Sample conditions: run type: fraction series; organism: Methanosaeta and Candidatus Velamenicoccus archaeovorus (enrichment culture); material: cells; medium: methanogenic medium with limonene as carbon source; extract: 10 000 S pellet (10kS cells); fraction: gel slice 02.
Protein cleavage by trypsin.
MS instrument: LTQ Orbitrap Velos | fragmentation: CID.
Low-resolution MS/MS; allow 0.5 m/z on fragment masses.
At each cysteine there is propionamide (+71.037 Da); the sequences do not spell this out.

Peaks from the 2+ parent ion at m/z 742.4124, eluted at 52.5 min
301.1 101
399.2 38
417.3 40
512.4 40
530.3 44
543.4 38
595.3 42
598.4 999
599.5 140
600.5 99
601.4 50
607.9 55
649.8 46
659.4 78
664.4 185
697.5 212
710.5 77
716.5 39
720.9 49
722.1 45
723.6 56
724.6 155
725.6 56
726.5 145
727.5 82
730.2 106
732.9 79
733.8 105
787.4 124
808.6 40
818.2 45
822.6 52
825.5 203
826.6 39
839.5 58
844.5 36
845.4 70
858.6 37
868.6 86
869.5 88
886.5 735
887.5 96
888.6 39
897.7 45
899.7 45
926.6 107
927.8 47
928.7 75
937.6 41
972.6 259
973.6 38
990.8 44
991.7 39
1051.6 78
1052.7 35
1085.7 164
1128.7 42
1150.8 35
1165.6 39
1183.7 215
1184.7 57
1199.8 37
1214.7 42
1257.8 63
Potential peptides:
* GVLELM(ox)QVPSIGPK 99%
Chemical formula: C66H114N16O20S
Error: -0.9 ppm
Bond coverage: 8 of 13
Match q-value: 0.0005
Precursor neutral mass: 1482.810 Da
Residues the ladder does not order: G1-V2, P9-I11, G12-K14
Explained peaks:
y3	301.1
y6	598.4
y7	697.5
y8	825.5
y9	972.6
y10	1085.7
y10²⁺	543.4
y11	1214.7
y11²⁺	607.9
y12²⁺	664.4
b4	399.2
b5	512.4
b6	659.4
b7	787.4
b8	886.5
b11	1183.7
b8-NH3	869.5
b11-H2O	1165.6
y6 M+1	599.5
y8 M+1	826.6
b8 M+1	887.5
y9 M+1	973.6
b11 M+1	1184.7